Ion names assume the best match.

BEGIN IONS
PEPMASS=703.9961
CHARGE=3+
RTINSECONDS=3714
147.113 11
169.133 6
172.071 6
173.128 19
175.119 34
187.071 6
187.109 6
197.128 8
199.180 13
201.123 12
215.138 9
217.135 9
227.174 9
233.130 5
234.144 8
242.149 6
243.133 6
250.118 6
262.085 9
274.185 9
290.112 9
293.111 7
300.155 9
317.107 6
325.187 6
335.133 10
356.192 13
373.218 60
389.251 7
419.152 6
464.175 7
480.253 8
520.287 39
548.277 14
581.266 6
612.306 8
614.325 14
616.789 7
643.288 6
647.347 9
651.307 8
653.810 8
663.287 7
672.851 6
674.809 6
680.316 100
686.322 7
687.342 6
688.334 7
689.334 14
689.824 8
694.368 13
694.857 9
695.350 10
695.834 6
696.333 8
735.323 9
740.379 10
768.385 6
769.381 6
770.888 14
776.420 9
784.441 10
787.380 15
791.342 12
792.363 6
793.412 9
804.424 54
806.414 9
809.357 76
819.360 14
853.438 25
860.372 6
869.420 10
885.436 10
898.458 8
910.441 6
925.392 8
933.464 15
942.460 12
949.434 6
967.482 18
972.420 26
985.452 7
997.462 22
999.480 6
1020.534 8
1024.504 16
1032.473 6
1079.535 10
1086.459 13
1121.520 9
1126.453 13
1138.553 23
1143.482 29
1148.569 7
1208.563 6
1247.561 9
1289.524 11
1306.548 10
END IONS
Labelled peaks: 175.119 [y1+], 373.218 [y3+], 520.287 [y4+], 680.316 [y5+], 809.357 [y6+], 972.420 [y7+], 1086.459 [y8+], 1143.482 [y9+], 1306.548 [y10+], 389.251 [b3+], 804.424 [b7+], 967.482 [b8+], 1024.504 [b9+], 1138.553 [b10+], 651.307 [b11++], 356.192 [y3-NH3+], 663.287 [y5-NH3+], 791.342 [y6-H2O+], 1126.453 [y9-NH3+], 1289.524 [y10-NH3+], 687.342 [b6-H2O+], 688.334 [b6-NH3+], 1121.520 [b10-NH3+], 860.372 [b14-H2O++], 172.071 [internal GN], 293.111 [internal YE], 317.107 [internal SND], 335.133 [internal YGN], 464.175 [internal FSND]
Leading candidate: KLFSNDVYGNYEC(cam)FPTR [99%]
Chemical formula: C95H136N24O29S | Share of listed intensity explained: 49% | Backbone bonds with an ion: 10 of 16 | Observed mass: 2108.966 Da | Order not shown by the fragments: K1-F3, S4-V7, P15-T16

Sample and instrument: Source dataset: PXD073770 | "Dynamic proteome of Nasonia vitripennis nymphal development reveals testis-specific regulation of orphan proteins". The sample originates from Nasonia vitripennis. Proteolytic enzyme: trypsin. These spectra were measured on Q Exactive HF.